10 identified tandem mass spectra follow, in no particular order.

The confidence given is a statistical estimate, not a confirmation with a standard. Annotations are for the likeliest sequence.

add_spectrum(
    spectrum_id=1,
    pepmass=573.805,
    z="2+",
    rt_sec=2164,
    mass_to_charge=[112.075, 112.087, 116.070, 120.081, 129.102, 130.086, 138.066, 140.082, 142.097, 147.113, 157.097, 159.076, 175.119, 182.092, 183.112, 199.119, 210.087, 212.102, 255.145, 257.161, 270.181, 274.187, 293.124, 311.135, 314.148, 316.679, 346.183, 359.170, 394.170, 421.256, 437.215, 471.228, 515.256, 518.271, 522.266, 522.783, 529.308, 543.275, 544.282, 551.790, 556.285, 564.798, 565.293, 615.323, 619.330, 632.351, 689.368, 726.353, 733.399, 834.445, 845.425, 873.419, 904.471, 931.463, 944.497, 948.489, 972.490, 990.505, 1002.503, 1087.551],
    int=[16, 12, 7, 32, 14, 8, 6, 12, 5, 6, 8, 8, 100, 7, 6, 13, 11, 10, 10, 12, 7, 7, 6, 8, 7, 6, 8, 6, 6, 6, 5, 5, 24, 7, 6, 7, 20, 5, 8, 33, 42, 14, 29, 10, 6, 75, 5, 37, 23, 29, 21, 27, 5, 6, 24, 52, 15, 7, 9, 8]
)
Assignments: 175.119 -> y1, 274.187 -> y2, 421.256 -> y3, 632.351 -> y5, 316.679 -> y5²⁺, 733.399 -> y6, 834.445 -> y7, 948.489 -> y8, 199.119 -> b1, 515.256 -> b4, 726.353 -> b6, 873.419 -> b7, 437.215 -> b7²⁺, 972.490 -> b8, 257.161 -> y2-NH3, 518.271 -> y4-NH3, 615.323 -> y5-NH3, 931.463 -> y8-NH3, 845.425 -> a7, 944.497 -> a8, 564.798 -> precursor-H2O²⁺, 565.293 -> precursor-NH3²⁺, 212.102 -> int(PN), 359.170 -> int(PNF), 112.087 -> immonium R-NH3, 120.081 -> immonium F
Ranked matches:
1. (+42.01)-RNTTPNFVR | 99%

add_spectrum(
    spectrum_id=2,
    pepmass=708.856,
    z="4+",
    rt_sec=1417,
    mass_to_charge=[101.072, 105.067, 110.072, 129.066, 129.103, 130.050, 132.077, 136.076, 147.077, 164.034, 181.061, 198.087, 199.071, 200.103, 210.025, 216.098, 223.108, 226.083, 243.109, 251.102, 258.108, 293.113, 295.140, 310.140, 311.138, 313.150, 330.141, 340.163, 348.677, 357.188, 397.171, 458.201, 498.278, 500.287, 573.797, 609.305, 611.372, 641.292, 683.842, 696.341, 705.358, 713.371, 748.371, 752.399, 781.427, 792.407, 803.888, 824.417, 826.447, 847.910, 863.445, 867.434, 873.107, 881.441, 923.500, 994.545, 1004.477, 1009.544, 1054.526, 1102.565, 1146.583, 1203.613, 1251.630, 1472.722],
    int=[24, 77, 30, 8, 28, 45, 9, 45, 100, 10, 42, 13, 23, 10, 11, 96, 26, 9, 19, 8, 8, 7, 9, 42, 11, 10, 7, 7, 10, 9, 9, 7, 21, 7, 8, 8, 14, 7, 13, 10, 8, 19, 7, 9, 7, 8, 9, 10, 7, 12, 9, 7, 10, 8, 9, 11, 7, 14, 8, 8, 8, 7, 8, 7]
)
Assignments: 147.077 -> y1, 310.140 -> y2, 397.171 -> y3, 752.399 -> y6, 881.441 -> y7, 1009.544 -> y8, 1146.583 -> y9, 573.797 -> y9²⁺, 1203.613 -> y10, 683.842 -> y11²⁺, 748.371 -> y12²⁺, 847.910 -> y14²⁺, 792.407 -> y20³⁺, 873.107 -> y22³⁺, 216.098 -> b2, 330.141 -> b3, 458.201 -> b4, 713.371 -> b6, 357.188 -> b6²⁺, 826.447 -> b7, 923.500 -> b8, 129.066 -> y1-H2O, 130.050 -> y1-NH3, 293.113 -> y2-NH3, 803.888 -> y13-NH3²⁺, 198.087 -> b2-H2O, 199.071 -> b2-NH3, 696.341 -> b6-NH3, 348.677 -> b6-NH3²⁺, 200.103 -> int(QA), 223.108 -> int(SY-CO), 243.109 -> int(QN), 251.102 -> int(SY), 258.108 -> int(QE), 295.140 -> int(PSQ-H2O), 313.150 -> int(PSQ), 498.278 -> int(NQVR), 500.287 -> int(KENK), 641.292 -> int(PSQAQE), 101.072 -> immonium Q, 110.072 -> immonium H, 136.076 -> immonium Y
Ranked matches:
1. SQNQVRIPSQAQEYGHKENKISYQ | 99%

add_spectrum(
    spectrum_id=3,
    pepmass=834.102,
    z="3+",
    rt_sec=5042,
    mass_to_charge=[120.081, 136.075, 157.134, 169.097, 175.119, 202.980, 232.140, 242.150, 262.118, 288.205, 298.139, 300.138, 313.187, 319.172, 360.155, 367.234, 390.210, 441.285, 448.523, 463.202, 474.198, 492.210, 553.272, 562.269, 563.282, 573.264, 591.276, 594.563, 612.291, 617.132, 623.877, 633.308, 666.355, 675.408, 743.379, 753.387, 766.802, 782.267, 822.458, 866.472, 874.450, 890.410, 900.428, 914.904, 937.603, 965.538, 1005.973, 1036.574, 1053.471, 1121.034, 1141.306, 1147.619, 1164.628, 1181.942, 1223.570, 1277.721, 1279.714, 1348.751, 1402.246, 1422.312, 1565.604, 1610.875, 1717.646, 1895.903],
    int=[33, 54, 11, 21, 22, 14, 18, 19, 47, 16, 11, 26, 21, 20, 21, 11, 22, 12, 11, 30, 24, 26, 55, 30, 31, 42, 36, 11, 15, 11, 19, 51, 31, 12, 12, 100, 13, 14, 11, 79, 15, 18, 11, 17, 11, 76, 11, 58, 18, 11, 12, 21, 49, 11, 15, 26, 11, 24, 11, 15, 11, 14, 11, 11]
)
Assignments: 175.119 -> y1, 232.140 -> y2, 319.172 -> y3, 390.210 -> y4, 553.272 -> y5, 666.355 -> y6, 753.387 -> y7, 866.472 -> y8, 965.538 -> y9, 1036.574 -> y10, 1164.628 -> y11, 1277.721 -> y12, 1348.751 -> y13, 1610.875 -> y15, 492.210 -> b4, 591.276 -> b5, 890.410 -> b8, 1053.471 -> b9, 1223.570 -> b11, 1147.619 -> y11-NH3, 360.155 -> b3-H2O, 474.198 -> b4-H2O, 573.264 -> b5-H2O, 563.282 -> a5, 169.097 -> int(PA), 242.150 -> int(IQ), 262.118 -> int(FN), 300.138 -> int(PAM), 313.187 -> int(AIQ), 463.202 -> int(PAMY), 562.269 -> int(PAMYV), 633.308 -> int(PAMYVA), 120.081 -> immonium F, 136.075 -> immonium Y
Ranked matches:
1. ETFNVPAMYVAIQAVLSLYASGR | 99%

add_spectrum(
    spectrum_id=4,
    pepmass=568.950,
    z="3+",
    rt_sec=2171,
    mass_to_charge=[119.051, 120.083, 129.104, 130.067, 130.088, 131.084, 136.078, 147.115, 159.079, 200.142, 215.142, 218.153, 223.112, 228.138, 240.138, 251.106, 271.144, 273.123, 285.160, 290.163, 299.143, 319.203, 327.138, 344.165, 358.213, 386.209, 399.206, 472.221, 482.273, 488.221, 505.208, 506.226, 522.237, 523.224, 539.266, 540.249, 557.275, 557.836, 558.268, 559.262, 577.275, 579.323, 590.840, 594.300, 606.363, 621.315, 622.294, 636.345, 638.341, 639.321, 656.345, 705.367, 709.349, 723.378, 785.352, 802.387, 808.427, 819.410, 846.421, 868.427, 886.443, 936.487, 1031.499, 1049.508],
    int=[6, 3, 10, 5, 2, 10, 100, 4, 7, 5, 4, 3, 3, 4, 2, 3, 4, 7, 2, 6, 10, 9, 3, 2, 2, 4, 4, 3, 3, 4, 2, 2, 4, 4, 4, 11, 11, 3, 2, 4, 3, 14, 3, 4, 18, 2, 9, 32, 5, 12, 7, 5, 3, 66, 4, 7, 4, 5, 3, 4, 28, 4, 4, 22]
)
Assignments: 147.115 -> y1, 218.153 -> y2, 319.203 -> y3, 482.273 -> y4, 579.323 -> y5, 290.163 -> y5²⁺, 636.345 -> y6, 723.378 -> y7, 886.443 -> y8, 1049.508 -> y9, 159.079 -> b2, 273.123 -> b3, 386.209 -> b4, 557.275 -> b6, 656.345 -> b7, 819.410 -> b8, 129.104 -> y1-H2O, 130.088 -> y1-NH3, 200.142 -> y2-H2O, 705.367 -> y7-H2O, 868.427 -> y8-H2O, 1031.499 -> y9-H2O, 594.300 -> y11-H2O²⁺, 539.266 -> b6-H2O, 540.249 -> b6-NH3, 638.341 -> b7-H2O, 639.321 -> b7-NH3, 802.387 -> b8-NH3, 131.084 -> a2, 358.213 -> a4, 223.112 -> int(YS-CO), 228.138 -> int(NL), 251.106 -> int(YS), 271.144 -> int(NGV), 285.160 -> int(LNG), 299.143 -> int(YY-CO), 327.138 -> int(YY), 399.206 -> int(NLNG), 136.078 -> immonium Y
Ranked matches:
1. SANLNGVYYSGPYTAK | 99%

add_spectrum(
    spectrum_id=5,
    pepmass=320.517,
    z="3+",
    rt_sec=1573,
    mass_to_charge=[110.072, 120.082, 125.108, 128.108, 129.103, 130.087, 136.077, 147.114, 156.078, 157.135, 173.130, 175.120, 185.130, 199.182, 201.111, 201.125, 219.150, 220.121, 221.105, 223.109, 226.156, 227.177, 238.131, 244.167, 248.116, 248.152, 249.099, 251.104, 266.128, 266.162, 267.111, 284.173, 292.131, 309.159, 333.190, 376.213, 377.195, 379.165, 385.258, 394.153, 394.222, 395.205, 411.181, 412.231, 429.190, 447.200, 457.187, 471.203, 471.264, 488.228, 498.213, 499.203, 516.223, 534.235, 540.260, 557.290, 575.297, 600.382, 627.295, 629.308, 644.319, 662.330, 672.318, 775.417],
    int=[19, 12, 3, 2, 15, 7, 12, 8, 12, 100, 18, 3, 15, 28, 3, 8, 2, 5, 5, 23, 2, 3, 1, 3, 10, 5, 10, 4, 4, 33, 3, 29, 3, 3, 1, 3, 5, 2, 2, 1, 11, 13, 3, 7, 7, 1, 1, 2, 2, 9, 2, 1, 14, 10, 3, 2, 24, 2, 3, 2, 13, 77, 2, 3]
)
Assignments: 147.114 -> y1, 284.173 -> y2, 412.231 -> y3, 575.297 -> y4, 662.330 -> y5, 775.417 -> y6, 185.130 -> b2, 129.103 -> y1-H2O, 130.087 -> y1-NH3, 266.162 -> y2-H2O, 394.222 -> y3-H2O, 395.205 -> y3-NH3, 557.290 -> y4-H2O, 644.319 -> y5-H2O, 157.135 -> a2, 173.130 -> int(IS-CO), 199.182 -> int(LI-CO), 201.125 -> int(IS), 223.109 -> int(SY-CO), 227.177 -> int(LI), 238.131 -> int(QH-CO), 251.104 -> int(SY), 266.128 -> int(QH), 292.131 -> int(YQ), 379.165 -> int(SYQ), 429.190 -> int(YQH), 516.223 -> int(SYQH), 110.072 -> immonium H, 136.077 -> immonium Y
Ranked matches:
1. ALISYQHK | 99%

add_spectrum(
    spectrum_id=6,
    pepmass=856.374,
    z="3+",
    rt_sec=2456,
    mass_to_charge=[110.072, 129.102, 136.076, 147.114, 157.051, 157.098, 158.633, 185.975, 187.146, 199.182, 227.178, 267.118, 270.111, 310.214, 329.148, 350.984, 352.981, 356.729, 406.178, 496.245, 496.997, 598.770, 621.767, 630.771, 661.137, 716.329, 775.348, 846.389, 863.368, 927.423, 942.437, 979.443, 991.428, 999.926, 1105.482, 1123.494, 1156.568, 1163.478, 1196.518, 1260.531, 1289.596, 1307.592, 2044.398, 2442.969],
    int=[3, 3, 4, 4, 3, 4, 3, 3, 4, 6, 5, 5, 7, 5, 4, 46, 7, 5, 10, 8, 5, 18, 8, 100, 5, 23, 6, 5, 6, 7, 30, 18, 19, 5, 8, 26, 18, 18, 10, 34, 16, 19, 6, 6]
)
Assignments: 147.114 -> y1, 496.245 -> y4, 716.329 -> y6, 863.368 -> y7, 991.428 -> y9, 1163.478 -> y11, 1260.531 -> y12, 630.771 -> y12²⁺, 775.348 -> b6, 979.443 -> b8, 1123.494 -> b10, 1307.592 -> b12, 129.102 -> y1-H2O, 927.423 -> y9-CH4SO, 598.770 -> y12-CH4SO²⁺, 621.767 -> y12-H2O²⁺, 1105.482 -> b10-H2O, 267.118 -> a2, 270.111 -> int(PGD), 329.148 -> int(SGPS), 110.072 -> immonium H, 136.076 -> immonium Y
Ranked matches:
1. MYLHTEGFSGPSPGDGAM(+15.99)GYGYEK | 90%

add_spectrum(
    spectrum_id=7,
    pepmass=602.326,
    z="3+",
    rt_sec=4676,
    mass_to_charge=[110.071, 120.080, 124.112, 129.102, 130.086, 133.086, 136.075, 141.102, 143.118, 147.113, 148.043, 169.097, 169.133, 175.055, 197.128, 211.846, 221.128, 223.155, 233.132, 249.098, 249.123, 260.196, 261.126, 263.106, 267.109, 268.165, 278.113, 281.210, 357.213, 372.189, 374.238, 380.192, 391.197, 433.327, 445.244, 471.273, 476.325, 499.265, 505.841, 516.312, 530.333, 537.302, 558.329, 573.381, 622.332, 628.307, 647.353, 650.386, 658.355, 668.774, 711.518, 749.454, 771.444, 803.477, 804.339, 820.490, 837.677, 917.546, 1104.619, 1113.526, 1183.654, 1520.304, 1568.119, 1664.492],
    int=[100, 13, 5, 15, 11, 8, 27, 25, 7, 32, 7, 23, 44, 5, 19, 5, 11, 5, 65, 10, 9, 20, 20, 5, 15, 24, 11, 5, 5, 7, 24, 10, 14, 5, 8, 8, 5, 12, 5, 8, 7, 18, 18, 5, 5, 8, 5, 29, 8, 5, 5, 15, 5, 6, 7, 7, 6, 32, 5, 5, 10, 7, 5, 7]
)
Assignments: 147.113 -> y1, 260.196 -> y2, 374.238 -> y3, 537.302 -> y4, 650.386 -> y5, 749.454 -> y6, 820.490 -> y7, 917.546 -> y8, 1183.654 -> y10, 261.126 -> b2, 622.332 -> b5, 380.192 -> b6²⁺, 129.102 -> y1-H2O, 130.086 -> y1-NH3, 357.213 -> y3-NH3, 197.128 -> b2-CH4SO, 445.244 -> b4-CH4SO, 558.329 -> b5-CH4SO, 233.132 -> a2, 141.102 -> int(PA-CO), 169.097 -> int(PA), 221.128 -> int(TF-CO), 249.098 -> int(HE-H2O), 249.123 -> int(TF), 267.109 -> int(HE), 268.165 -> int(PAV), 278.113 -> int(YN), 391.197 -> int(LYN), 499.265 -> int(TFLH), 658.355 -> int(PAVLYN), 110.071 -> immonium H, 120.080 -> immonium F, 136.075 -> immonium Y
Ranked matches:
1. M(+15.99)LTFLHEPAVLYNLK | 99%

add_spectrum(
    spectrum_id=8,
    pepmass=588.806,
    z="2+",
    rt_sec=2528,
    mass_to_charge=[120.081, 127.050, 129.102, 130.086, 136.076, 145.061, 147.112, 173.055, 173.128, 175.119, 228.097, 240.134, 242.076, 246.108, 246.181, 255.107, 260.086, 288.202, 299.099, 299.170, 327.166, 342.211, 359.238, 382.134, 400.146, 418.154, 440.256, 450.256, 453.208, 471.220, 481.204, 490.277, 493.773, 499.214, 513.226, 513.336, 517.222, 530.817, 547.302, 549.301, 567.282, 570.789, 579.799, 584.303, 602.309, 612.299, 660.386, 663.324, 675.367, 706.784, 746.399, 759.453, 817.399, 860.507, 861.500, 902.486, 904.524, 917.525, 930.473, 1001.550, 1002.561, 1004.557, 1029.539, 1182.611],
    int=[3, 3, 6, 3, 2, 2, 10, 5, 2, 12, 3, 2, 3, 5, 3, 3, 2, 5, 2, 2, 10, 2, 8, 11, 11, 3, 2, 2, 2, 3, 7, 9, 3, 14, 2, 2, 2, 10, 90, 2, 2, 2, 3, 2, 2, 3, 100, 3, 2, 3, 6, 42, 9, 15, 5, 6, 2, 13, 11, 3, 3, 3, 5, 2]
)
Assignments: 175.119 -> y1, 288.202 -> y2, 359.238 -> y3, 490.277 -> y4, 547.302 -> y5, 660.386 -> y6, 759.453 -> y7, 860.507 -> y8, 917.525 -> y9, 1004.557 -> y10, 173.055 -> b2, 260.086 -> b3, 418.154 -> b5, 517.222 -> b6, 342.211 -> y3-NH3, 450.256 -> y9-H2O²⁺, 493.773 -> y10-H2O²⁺, 242.076 -> b3-H2O, 299.099 -> b4-H2O, 400.146 -> b5-H2O, 499.214 -> b6-H2O, 612.299 -> b7-H2O, 145.061 -> a2, 579.799 -> precursor-H2O²⁺, 228.097 -> int(SGT-H2O), 246.108 -> int(SGT)
Ranked matches:
1. GDSGTVLGMALR | 99%

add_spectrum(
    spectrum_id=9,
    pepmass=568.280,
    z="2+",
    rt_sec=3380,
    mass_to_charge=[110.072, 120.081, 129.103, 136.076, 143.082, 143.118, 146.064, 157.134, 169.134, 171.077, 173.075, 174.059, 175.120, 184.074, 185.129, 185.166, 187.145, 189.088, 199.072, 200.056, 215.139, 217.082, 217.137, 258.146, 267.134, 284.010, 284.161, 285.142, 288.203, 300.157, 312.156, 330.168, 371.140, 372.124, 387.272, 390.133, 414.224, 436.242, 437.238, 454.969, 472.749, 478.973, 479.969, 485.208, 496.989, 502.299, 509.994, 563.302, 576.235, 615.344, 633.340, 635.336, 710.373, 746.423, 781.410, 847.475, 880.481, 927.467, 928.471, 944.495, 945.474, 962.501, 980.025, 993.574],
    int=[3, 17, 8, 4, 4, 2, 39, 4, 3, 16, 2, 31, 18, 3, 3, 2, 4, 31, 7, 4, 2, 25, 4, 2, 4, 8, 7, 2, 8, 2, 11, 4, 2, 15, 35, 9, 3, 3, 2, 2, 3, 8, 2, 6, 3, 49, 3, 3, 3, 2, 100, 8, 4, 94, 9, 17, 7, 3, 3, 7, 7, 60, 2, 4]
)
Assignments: 175.120 -> y1, 288.203 -> y2, 387.272 -> y3, 502.299 -> y4, 633.340 -> y5, 746.423 -> y6, 847.475 -> y7, 944.495 -> y8-NH3, 472.749 -> y8-NH3²⁺, 187.145 -> int(TL-CO), 215.139 -> int(TL)
Ranked matches:
1. (+43.01)-MNTLMDVLR | 90%

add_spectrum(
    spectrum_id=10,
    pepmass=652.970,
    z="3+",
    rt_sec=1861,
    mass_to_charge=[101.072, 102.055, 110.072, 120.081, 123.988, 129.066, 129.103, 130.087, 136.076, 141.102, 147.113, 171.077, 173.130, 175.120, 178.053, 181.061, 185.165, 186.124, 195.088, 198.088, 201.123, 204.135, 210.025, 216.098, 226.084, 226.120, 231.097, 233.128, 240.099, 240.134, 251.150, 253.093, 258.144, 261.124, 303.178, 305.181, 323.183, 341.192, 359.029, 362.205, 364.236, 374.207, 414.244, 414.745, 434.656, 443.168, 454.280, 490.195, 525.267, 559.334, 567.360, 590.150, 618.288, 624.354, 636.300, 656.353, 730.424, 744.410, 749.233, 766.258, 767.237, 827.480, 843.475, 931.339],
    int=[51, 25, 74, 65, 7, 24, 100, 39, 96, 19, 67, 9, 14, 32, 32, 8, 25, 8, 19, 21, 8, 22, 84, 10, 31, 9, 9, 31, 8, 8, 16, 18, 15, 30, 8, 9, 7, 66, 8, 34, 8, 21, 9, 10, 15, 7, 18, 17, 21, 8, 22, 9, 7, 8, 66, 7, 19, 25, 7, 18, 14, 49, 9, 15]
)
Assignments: 147.113 -> y1, 204.135 -> y2, 341.192 -> y3, 454.280 -> y4, 567.360 -> y5, 730.424 -> y6, 827.480 -> y7, 414.244 -> y7²⁺, 931.339 -> b7, 129.103 -> y1-H2O, 130.087 -> y1-NH3, 186.124 -> y2-H2O, 323.183 -> y3-H2O, 226.084 -> b2-H2O, 766.258 -> b6-H2O, 767.237 -> b6-NH3, 102.055 -> a1, 216.098 -> a2, 195.088 -> int(HG), 233.128 -> int(PY-CO), 251.150 -> int(LH), 253.093 -> int(HD), 261.124 -> int(PY), 364.236 -> int(LLH), 374.207 -> int(PYL), 624.354 -> int(PYLLH), 101.072 -> immonium Q, 110.072 -> immonium H, 120.081 -> immonium F, 136.076 -> immonium Y
Ranked matches:
1. (+42.01)-SNC(+57.02)QHDFQAPYLLHGK | 99%

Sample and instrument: Species: Homo sapiens. The fragments were produced by HCD.